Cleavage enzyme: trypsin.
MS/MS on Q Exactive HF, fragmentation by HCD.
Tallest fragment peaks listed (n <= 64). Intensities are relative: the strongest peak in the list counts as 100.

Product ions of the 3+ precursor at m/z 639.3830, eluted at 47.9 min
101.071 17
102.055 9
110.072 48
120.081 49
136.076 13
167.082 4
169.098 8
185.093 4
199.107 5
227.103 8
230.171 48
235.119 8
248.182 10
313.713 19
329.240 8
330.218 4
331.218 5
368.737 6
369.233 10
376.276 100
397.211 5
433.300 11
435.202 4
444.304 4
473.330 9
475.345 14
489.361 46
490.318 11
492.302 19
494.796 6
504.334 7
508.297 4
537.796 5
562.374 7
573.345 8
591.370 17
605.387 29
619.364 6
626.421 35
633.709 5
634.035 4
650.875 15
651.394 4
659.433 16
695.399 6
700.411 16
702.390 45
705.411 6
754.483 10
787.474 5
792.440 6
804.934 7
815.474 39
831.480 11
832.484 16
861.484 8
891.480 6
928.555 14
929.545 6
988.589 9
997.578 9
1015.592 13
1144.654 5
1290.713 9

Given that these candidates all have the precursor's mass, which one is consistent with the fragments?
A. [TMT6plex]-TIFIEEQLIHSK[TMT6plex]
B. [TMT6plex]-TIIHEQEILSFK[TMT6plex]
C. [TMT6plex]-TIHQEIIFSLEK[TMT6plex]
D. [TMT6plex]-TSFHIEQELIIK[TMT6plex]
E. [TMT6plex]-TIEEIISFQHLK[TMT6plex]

The answer is [TMT6plex]-TIEEIISFQHLK[TMT6plex], option E.

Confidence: 99%
Peak identities:
  101.071 imm Q
  102.055 imm E
  110.072 imm H
  120.081 imm F
  230.171 tag ion
  313.713 y3++
  331.218 b1+
  369.233 y4-NH3++
  376.276 y1+
  444.304 b2+
  489.361 y2+
  494.796 y6++
  573.345 b3+
  626.421 y3+
  633.709 p-NH3+++
  702.390 b4+
  754.483 y4+
  787.474 a5+
  815.474 b5+
  928.555 b6+
  988.589 y6+
  997.578 b7-H2O+
  1015.592 b7+
  1144.654 b8-H2O+
  1290.713 b9+